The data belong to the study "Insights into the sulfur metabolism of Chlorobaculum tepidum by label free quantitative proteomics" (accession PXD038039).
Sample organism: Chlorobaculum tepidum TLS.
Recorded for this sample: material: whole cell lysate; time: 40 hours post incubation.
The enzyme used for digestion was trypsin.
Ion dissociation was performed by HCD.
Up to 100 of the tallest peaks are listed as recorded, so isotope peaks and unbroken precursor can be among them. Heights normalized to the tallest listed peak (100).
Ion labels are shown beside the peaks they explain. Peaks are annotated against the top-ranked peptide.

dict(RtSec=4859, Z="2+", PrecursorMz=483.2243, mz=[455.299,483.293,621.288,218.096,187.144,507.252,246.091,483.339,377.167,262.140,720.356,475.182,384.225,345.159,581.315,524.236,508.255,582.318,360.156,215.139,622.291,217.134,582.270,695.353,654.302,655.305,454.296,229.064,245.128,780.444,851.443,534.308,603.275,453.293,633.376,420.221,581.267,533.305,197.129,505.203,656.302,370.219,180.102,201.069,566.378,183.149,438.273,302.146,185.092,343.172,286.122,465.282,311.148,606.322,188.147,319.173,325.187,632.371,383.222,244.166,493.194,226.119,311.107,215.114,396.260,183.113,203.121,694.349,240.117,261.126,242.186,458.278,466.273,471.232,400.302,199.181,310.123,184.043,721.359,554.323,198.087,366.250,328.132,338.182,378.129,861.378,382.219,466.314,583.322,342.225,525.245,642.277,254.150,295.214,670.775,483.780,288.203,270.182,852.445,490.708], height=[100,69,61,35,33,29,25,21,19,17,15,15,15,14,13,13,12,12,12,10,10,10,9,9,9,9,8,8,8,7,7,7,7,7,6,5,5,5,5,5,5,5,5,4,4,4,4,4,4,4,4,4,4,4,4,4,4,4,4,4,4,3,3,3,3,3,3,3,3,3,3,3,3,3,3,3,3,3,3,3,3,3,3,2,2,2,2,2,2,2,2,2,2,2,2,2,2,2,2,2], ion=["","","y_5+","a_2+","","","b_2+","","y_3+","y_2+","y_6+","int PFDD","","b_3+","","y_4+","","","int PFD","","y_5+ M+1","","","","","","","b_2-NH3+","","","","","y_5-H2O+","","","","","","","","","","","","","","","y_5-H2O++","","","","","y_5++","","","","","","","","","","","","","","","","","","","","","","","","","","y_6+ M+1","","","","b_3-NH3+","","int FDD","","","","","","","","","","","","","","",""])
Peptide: NMVPFDDK
ID confidence: very strong
Formula: C42H64N10O14S | Error: +1.7 ppm | Organism: Chlorobaculum tepidum | Order taken from the database: N1-M2, D7-K8